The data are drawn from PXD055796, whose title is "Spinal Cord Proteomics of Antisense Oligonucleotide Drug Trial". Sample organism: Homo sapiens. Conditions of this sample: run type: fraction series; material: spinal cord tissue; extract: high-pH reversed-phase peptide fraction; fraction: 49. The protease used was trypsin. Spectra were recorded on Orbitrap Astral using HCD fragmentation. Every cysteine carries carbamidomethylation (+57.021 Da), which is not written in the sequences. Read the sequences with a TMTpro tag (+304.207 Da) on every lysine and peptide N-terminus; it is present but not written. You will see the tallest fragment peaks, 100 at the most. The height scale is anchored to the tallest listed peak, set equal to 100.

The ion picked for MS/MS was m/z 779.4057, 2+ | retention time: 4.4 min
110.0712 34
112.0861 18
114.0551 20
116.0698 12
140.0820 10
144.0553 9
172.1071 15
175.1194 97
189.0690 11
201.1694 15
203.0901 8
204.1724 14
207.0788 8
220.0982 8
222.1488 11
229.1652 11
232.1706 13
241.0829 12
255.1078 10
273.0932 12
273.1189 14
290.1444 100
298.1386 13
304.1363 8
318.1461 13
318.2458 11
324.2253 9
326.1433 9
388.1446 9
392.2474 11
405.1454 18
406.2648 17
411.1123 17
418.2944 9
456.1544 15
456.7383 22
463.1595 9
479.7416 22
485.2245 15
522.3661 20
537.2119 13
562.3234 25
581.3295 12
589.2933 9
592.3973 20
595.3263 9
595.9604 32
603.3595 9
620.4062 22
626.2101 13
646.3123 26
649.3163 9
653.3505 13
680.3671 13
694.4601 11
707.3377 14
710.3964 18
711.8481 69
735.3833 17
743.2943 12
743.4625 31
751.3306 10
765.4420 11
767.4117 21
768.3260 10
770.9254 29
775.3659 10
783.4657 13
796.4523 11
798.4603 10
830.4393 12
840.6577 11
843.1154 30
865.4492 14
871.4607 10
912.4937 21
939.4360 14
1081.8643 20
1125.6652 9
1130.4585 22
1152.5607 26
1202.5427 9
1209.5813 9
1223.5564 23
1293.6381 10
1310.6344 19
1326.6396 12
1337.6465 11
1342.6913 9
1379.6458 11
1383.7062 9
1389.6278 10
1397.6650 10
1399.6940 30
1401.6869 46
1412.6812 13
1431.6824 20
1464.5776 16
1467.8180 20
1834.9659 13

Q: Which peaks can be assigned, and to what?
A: 175.1194 is y1 | 290.1444 is y2 | 646.3123 is y5 | 775.3659 is y6 | 1152.5607 is y9 | 406.2648 is b1 | 620.4062 is b3 | 783.4657 is b4 | 912.4937 is b5 | 1383.7062 is b9 | 273.1189 is y2-NH3 | 388.1446 is y3-NH3 | 765.4420 is b4-H2O | 592.3973 is a3 | 112.0861 is immonium R-NH3

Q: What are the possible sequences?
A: TTIYEIQDDR - 0.99

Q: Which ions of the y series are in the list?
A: y1, y2, y5, y6 and y9.

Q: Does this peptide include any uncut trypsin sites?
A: None present.